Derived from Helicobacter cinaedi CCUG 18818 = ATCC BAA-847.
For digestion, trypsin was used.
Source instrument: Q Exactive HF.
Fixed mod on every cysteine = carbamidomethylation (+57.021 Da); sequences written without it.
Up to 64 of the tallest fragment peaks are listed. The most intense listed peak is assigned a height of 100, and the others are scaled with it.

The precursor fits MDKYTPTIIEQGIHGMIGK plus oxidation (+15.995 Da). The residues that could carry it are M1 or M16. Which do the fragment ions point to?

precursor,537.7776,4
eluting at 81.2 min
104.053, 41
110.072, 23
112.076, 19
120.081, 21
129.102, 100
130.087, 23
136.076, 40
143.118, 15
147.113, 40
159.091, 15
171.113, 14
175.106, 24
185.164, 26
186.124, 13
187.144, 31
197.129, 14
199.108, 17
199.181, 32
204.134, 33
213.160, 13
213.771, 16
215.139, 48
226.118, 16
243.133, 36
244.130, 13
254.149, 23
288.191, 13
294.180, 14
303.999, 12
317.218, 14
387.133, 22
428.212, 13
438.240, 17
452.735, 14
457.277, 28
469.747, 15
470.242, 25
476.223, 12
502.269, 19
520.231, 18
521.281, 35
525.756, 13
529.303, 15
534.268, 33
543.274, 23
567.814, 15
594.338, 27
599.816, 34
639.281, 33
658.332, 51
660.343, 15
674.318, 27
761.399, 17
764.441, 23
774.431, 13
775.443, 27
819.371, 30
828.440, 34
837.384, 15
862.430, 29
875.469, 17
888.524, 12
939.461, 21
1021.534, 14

Modification site M16, peptide MDKYTPTIIEQGIHGM(ox)IGK. Judged by y11²⁺ at 599.816, y6 at 658.332 and y8 at 828.440, the fit is to M16 and not to M1.

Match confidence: high
Identified fragments:
104.053: M immonium
110.072: H immonium
129.102: y1-H2O
130.087: y1-NH3
136.076: Y immonium
147.113: y1
186.124: y2-H2O
204.134: y2
317.218: y3
428.212: int. IEQG
457.277: y5-CH4SO
470.242: y9-NH3²⁺
534.268: y10-H2O²⁺
543.274: y10²⁺
567.814: y11-CH4SO²⁺
594.338: y6-CH4SO
599.816: y11²⁺
639.281: b5
658.332: y6
764.441: y8-CH4SO
819.371: b7-H2O
828.440: y8
837.384: b7